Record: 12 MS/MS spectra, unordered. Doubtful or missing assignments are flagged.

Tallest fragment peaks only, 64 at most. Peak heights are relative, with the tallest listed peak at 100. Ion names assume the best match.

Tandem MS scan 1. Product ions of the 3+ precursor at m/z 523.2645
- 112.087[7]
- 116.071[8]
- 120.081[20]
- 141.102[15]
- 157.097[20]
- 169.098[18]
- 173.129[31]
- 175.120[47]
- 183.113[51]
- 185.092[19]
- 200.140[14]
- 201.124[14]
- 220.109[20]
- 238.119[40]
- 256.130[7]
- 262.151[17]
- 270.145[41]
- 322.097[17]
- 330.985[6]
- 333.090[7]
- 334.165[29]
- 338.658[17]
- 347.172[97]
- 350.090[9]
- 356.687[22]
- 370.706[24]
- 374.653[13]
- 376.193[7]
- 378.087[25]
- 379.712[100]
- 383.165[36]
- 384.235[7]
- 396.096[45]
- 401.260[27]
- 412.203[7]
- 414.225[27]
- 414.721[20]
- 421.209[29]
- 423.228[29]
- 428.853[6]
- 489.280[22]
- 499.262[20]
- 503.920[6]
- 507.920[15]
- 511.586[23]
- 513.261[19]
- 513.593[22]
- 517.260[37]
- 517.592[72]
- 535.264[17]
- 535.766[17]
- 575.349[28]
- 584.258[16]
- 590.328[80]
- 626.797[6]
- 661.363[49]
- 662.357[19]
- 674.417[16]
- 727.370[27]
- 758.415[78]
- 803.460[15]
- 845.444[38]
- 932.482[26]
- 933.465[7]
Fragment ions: y1 +R 175.120, y5 575.349, y6 +V 674.417, y7 +E 803.460, y9²⁺ +ID(ca) 535.264, y12²⁺ +LRD 727.370, b3 +NLR 384.235, b4 +D 499.262, b6²⁺ +ID(ca) 383.165, b10²⁺ 584.258, b6-NH3²⁺ 374.653, a2 200.140, precursor-H2O³⁺ 517.260, precursor-NH3³⁺ 517.592, R-NH3 immonium 112.087, y9²⁺ iso1 535.766
Candidate: NLRDIDEVSSLLR + a calcium ion in place of two protons (+37.947 Da) (site open) (good, 90%)

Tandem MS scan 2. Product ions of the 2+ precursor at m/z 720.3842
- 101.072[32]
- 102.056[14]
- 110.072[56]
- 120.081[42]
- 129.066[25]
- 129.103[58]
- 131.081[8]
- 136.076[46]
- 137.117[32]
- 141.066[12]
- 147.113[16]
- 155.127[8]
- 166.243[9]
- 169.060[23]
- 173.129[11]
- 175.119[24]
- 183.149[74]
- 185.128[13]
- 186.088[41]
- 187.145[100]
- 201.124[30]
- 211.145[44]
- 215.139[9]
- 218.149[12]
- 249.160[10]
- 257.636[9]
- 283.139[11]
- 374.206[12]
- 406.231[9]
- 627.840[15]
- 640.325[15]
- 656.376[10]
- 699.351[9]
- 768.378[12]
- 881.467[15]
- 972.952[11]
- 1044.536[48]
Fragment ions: y1 +K(+8) 155.127, y3 +NH 406.231, y5 +FS 640.325, y6 +Q 768.378, y7 +I 881.467, y8 +Y 1044.536, y10²⁺ +PI 627.840, b2 +GQ 186.088, b3 +P 283.139, y1-H2O 137.117, b2-NH3 169.060, internal PIY 374.206, Q immonium 101.072, H immonium 110.072, F immonium 120.081, Y immonium 136.076
Candidate: GQPIYIQFSNHK(+8) (firm, 99%)
PTMs: a heavy SILAC label on K12 | Intensity explained: 45%

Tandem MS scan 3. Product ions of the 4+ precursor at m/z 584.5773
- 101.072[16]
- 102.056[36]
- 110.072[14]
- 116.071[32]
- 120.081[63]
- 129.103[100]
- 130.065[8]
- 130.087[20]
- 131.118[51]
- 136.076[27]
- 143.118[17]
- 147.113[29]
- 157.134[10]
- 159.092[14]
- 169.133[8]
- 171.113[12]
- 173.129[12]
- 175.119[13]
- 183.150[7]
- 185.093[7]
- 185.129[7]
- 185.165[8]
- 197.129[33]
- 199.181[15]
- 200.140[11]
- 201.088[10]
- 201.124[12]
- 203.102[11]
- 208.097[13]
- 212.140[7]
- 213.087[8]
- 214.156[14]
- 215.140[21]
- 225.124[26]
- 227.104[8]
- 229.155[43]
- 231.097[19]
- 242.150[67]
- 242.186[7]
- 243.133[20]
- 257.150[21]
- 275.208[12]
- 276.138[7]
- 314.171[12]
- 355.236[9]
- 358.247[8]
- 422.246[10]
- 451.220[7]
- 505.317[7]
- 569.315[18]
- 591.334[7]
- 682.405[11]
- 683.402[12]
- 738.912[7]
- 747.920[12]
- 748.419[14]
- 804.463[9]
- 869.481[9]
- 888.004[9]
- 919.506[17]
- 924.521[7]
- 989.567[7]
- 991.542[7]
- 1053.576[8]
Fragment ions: y1 +K 147.113, y2 +K 275.208, y3 +M(ox) 422.246, y4 +F 569.315, y5 +L 682.405, y7 +EL 924.521, y8 +E 1053.576, y9²⁺ +K 591.334, y11²⁺ +AL 683.402, y12²⁺ +E 747.920, y13²⁺ +I 804.463, y15²⁺ +TE 919.506, b2 +LQ 242.150, b3 +L 355.236, y1-H2O 129.103, y1-NH3 130.087, y3-CH4SO 358.247, y4-CH4SO 505.317, y8-CH4SO 989.567, y12-H2O²⁺ 738.912, b2-NH3 225.124, a2 214.156, internal IEA 314.171, Q immonium 101.072, E immonium 102.056, F immonium 120.081, y12²⁺ iso1 748.419
Candidate: LQLE(me)TEIEALKEELLFM(ox)KK (fair, 80%); else LQLETE(me)IEALKEELLFM(ox)KK (speculative, 10%)

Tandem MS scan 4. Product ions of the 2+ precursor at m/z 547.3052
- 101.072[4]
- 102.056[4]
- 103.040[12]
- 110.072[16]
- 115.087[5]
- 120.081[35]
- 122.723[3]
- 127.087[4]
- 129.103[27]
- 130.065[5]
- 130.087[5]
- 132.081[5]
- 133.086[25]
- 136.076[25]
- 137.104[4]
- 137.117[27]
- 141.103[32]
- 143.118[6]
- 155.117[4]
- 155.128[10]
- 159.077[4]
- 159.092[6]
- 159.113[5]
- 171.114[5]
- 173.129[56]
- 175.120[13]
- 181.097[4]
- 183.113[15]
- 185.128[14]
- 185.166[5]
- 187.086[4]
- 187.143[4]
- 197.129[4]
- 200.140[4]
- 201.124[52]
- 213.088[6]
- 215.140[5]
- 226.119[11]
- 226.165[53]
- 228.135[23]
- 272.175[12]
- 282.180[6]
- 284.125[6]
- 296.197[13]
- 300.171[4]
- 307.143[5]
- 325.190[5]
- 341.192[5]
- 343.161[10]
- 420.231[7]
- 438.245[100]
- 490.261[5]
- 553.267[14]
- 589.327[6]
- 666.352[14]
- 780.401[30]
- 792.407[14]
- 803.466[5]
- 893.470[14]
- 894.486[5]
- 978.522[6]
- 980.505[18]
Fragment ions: y1 +K(+8) 155.128, y2 +A 226.165, y3 +D 341.192, y4 +P 438.245, y5 +D 553.267, y6 +I 666.352, y7 +N 780.401, y8 +L 893.470, y9 +S 980.505, b2 +LS 201.124, y1-H2O 137.117, y4-H2O 420.231, b2-H2O 183.113, b3-H2O 296.197, a2 173.129, internal LN-CO 200.140, internal DP 213.088, internal LN 228.135, internal PDA 284.125, internal NID 343.161
Candidate: LSLNIDPDAK(+8) (firm, 99%)
PTMs: a heavy SILAC label on K10 | Intensity explained: 56%

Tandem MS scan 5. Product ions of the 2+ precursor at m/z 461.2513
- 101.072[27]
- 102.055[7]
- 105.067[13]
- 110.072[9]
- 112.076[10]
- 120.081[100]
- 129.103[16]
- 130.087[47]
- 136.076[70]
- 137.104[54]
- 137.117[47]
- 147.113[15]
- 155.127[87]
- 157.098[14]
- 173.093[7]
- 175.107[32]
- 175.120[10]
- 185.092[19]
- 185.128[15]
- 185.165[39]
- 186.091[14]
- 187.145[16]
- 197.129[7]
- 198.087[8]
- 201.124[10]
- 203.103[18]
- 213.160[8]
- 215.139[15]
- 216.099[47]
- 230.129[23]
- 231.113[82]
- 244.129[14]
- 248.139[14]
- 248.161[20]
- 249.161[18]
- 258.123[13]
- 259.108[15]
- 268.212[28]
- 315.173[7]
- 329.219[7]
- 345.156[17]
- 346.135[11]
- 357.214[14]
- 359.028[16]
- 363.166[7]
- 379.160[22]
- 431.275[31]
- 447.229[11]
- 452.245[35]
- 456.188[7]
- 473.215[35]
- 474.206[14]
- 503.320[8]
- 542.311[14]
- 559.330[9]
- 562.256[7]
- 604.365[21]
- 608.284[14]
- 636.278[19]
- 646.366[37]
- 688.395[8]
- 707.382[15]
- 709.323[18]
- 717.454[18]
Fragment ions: y1 +K(+8) 155.127, y2 +I 268.212, y3 +Y 431.275, y4 +Q 559.330, y5 +S 646.366, b3 +QFS 363.166, y1-H2O 137.117, y4-NH3 542.311, y5-NH3²⁺ 315.173, b2-H2O 258.123, b2-NH3 259.108, b3-H2O 345.156, b4-H2O 473.215, b5-H2O 636.278, a1 101.072, a2 248.139, precursor-H2O²⁺ 452.245, internal SQ-H2O 198.087, internal SQ 216.099, internal SQY 379.160, F immonium 120.081, Y immonium 136.076
Candidate: QFSQYIK(+8) (firm, 99%)
PTMs: a heavy SILAC label on K7 | Intensity explained: 48%

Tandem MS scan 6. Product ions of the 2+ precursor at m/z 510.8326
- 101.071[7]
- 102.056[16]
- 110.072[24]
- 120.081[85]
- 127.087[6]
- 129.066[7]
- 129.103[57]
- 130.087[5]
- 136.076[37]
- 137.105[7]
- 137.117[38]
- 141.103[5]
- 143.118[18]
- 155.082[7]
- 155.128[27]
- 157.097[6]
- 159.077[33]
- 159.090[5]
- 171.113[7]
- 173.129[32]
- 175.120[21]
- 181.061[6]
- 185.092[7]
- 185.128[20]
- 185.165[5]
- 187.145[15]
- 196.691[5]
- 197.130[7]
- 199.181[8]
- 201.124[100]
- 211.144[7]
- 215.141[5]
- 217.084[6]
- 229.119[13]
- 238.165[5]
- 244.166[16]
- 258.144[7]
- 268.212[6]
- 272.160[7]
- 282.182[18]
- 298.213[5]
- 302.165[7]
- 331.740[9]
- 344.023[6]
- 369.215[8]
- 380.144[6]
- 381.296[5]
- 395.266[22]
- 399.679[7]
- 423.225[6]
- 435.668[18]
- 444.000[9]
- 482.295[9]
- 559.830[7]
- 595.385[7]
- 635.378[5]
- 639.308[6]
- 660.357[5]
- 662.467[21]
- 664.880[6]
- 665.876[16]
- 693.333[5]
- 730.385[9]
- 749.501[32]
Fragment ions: y1 +K(+8) 155.128, y2 +I 268.212, y3 +L 381.296, y6 +PLA 662.467, y6²⁺ 331.740, y7 +S 749.501, b2 +TG 159.077, b3 +I 272.160, y1-H2O 137.117, a3 244.166
Candidate: TGISPLALIK(+8) (firm, 99%)
PTMs: a heavy SILAC label on K10 | Intensity explained: 20%

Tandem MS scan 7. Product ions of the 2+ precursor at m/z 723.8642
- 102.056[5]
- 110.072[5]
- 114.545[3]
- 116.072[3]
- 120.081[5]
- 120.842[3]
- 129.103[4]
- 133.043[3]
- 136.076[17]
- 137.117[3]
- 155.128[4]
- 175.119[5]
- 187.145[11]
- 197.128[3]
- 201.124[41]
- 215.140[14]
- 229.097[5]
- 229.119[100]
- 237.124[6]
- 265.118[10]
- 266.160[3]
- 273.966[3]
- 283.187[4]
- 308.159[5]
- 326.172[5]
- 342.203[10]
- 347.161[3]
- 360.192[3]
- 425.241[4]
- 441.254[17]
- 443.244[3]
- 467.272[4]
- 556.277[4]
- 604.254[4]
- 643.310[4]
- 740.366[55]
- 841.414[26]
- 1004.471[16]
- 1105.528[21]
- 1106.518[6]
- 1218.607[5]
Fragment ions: y1 +K(+8) 155.128, y2 +Q 283.187, y4 +GT 441.254, y5 +D 556.277, y6 +S 643.310, y7 +P 740.366, y8 +T 841.414, y9 +Y 1004.471, y10 +T 1105.528, y11 +I 1218.607, b2 +VE 229.119, b3 +I 342.203, b4 +T 443.244, y1-H2O 137.117, y2-NH3 266.160, b4-H2O 425.241, a2 201.124, internal IT-CO 187.145, internal IT-H2O 197.128, internal IT 215.140, internal TY-CO 237.124, internal TY 265.118, E immonium 102.056, Y immonium 136.076
Candidate: VEITYTPSDGTQK(+8) (firm, 99%)
PTMs: a heavy SILAC label on K13 | Intensity explained: 85%

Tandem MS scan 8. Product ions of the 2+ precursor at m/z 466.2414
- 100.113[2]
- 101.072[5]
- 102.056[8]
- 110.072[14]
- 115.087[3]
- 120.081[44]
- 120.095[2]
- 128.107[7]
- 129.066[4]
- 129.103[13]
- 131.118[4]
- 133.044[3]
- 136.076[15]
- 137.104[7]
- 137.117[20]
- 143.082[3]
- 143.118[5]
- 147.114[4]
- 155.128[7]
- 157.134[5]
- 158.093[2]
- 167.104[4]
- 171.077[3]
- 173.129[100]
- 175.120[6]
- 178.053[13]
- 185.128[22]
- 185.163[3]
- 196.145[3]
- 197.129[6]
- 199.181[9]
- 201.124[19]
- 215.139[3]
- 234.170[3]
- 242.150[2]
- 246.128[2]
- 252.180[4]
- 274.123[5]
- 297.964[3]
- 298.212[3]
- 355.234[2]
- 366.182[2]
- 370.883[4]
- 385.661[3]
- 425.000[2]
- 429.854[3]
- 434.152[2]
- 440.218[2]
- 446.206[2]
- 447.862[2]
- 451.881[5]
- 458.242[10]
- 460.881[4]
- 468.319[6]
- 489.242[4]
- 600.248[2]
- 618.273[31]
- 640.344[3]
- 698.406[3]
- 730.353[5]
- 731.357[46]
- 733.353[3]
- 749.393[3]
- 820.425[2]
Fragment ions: y1 +R(+10) 185.128, y2 +L 298.212, y3 +C(cam) 458.242, y4 +C(cam) 618.273, y5 +L 731.357, y5²⁺ 366.182, b2 +SI 201.124, a2 173.129, internal LC(cam)-CO 246.128, internal LC(cam) 274.123, internal LC(cam)C(cam) 434.152, C(cam) immonium 133.044
Candidate: SILC(cam)C(cam)LR(+10) (firm, 98%)
PTMs: carbamidomethylation on C4, carbamidomethylation on C5 and a heavy SILAC label on R7 | Intensity explained: 45%

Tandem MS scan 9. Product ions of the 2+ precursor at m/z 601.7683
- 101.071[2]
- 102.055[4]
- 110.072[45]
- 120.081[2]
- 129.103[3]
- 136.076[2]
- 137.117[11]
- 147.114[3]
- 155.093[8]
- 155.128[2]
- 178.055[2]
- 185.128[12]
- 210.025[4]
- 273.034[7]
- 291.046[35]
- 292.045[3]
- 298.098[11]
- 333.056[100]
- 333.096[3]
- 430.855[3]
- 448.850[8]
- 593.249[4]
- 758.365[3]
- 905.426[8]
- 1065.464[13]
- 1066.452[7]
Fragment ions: y1 +R(+10) 185.128, y7 758.365, y8 +F 905.426, y9 +C(cam) 1065.464, b2 +HC(cam) 298.098, precursor-NH3²⁺ 593.249, E immonium 102.055, H immonium 110.072, F immonium 120.081
Candidate: HC(cam)FTSNEAAR(+10) (fair, 80%)

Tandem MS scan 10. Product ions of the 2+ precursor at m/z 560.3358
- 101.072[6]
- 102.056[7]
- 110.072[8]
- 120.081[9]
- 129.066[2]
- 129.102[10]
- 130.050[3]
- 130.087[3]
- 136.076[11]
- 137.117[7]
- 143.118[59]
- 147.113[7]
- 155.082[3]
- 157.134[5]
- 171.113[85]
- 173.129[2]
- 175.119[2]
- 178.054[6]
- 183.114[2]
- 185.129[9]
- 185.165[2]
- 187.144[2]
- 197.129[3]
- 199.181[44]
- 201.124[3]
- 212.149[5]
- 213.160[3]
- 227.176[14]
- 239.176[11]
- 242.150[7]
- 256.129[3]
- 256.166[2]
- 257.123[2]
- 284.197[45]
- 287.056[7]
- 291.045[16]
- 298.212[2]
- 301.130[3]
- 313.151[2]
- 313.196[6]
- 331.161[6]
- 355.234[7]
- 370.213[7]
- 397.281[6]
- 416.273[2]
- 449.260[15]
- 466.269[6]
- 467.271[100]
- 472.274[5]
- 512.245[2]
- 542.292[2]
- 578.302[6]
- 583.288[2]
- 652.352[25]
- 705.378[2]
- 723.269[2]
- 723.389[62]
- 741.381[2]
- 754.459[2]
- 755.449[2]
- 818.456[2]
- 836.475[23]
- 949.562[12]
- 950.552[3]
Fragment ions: y2 +GK(+8) 212.149, y3 +T 313.196, y5 +PG 467.271, y7 +GQ 652.352, y8 +A 723.389, y9 +I 836.475, y10 +L 949.562, b2 +AV 171.113, b3 +L 284.197, b4 +I 397.281, y1-H2O 137.117, y5-H2O 449.260, y6-NH3 578.302, y8-H2O 705.378, y9-H2O 818.456, a2 143.118, internal AG 129.066, internal PG 155.082, internal IA-CO 157.134, internal IA 185.129, internal VL-CO 185.165, internal LI-CO 199.181, internal VL 213.160, internal LI 227.176, internal IAG 242.150, internal PGT 256.129, internal AGQ 257.123, internal LIA 298.212, internal PGTG 313.151, internal LIAG 355.234, Q immonium 101.072
Candidate: AVLIAGQPGTGK(+8) (firm, 99%)
PTMs: a heavy SILAC label on K12 | Intensity explained: 78%

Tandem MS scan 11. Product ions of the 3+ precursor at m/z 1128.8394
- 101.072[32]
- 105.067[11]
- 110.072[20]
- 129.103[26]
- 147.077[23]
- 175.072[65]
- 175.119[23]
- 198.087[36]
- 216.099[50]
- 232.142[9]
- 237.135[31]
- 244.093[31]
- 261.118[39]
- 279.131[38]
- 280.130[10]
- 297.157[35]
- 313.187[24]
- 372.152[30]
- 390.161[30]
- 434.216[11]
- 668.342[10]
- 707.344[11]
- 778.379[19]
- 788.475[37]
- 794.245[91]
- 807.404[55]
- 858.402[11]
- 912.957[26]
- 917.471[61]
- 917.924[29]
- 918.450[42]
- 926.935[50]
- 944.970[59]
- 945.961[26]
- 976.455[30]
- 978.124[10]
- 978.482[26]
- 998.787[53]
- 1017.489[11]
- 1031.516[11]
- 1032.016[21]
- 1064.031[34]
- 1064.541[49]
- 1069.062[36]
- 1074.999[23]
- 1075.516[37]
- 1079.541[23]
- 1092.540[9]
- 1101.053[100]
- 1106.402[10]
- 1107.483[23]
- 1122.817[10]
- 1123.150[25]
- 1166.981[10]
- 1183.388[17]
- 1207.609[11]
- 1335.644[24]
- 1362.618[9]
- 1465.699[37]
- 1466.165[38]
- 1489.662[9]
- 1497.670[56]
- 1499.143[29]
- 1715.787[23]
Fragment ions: y5 707.344, y6 +A 778.379, y10 1207.609, y12 +GA 1335.644, y12²⁺ 668.342, y18²⁺ 944.970, y21²⁺ +PSK 1101.053, y28²⁺ 1497.670, b2 +SS 175.072, b4 +SQ 390.161, b11 1183.388, y1-H2O 129.103, y18-CH4SO²⁺ 912.957, y21-NH3²⁺ 1092.540, b3-H2O 244.093, b4-H2O 372.152, a2 147.077, precursor-NH3³⁺ 1122.817, internal PSK 313.187, Q immonium 101.072, precursor-NH3³⁺ iso1 1123.150
Candidate: SSSQPSSC(cam)C(cam)SDPSKPGGNVEGATQSLAEQM(ox)RK with an M+1 precursor (good, 90%)
PTMs: carbamidomethylation on C8, carbamidomethylation on C9 and oxidation on M30 | Intensity explained: 33%

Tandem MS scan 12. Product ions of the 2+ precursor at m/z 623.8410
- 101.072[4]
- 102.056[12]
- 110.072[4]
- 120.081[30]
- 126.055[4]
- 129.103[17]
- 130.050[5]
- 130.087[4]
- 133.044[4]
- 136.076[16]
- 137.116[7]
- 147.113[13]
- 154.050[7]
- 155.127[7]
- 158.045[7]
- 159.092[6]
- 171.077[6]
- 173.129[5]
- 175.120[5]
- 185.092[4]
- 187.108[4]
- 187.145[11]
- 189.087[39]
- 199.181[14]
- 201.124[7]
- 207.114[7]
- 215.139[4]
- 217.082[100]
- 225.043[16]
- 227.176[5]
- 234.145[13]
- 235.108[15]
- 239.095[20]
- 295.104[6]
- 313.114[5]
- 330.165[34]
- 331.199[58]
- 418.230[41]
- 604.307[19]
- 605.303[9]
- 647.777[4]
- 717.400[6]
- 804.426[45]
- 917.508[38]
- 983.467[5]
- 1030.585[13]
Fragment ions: nothing assigned
Candidate: not identified

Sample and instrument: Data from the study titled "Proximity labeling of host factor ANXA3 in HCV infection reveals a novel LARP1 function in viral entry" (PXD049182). Protease for the digest: trypsin. The instrument was Q Exactive, and the fragmentation method was HCD.